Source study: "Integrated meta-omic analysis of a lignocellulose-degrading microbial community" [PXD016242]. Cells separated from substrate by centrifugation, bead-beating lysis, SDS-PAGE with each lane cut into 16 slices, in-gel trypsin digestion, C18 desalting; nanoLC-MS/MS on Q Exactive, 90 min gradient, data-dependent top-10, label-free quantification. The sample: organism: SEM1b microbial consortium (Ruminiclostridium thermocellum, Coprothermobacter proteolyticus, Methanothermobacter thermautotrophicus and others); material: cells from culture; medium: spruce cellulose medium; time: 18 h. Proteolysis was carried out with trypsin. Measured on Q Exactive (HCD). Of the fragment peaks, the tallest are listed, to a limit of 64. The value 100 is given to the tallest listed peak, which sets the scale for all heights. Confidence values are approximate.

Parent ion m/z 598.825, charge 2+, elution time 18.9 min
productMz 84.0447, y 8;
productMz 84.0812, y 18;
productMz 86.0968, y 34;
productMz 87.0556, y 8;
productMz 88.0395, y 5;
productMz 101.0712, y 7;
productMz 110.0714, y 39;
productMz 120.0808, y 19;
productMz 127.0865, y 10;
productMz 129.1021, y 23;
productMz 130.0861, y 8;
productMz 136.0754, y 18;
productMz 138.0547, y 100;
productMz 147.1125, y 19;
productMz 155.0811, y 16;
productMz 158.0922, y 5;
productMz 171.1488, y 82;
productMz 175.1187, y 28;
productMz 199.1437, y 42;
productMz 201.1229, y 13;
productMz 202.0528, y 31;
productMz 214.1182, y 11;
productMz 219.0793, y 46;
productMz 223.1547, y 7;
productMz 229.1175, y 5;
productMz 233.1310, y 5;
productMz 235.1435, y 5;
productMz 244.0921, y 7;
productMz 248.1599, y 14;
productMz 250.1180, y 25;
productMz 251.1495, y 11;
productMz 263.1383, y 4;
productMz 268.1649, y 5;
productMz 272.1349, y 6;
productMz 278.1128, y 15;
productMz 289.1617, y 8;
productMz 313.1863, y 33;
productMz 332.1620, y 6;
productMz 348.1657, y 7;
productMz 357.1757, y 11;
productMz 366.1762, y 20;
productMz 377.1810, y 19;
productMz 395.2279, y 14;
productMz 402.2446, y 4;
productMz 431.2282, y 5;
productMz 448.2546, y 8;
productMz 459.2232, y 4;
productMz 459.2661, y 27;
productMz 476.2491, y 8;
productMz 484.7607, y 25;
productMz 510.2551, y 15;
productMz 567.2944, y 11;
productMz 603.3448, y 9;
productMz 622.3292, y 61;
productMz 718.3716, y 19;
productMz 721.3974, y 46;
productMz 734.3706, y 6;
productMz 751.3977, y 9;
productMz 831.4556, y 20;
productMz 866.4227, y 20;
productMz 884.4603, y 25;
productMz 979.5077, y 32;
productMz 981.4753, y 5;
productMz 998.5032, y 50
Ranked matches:
  VVNYVYGLGGR (0.99)
Elemental formula: C55H85N15O15
Calculated mass: 1195.6350 Da
Matched intensity: 42%
Bond coverage: 8 of 10
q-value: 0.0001
Measured neutral mass: 1195.635 Da
Residues whose order the peaks leave open: none
Marked peaks: 86.0968 (imm(L/I)); 87.0556 (imm(N)); 136.0754 (imm(Y)); 158.0922 (y1-NH3); 171.1488 (a2); 175.1187 (y1); 199.1437 (b2); 272.1349 (y3-NH3); 289.1617 (y3); 313.1863 (b3); 377.1810 (VNY internal); 402.2446 (y4); 448.2546 (a4); 459.2232 (b4-NH3); 459.2661 (y5); 476.2491 (b4); 622.3292 (y6); 721.3974 (y7); 884.4603 (y8); 981.4753 (y9-NH3); 998.5032 (y9)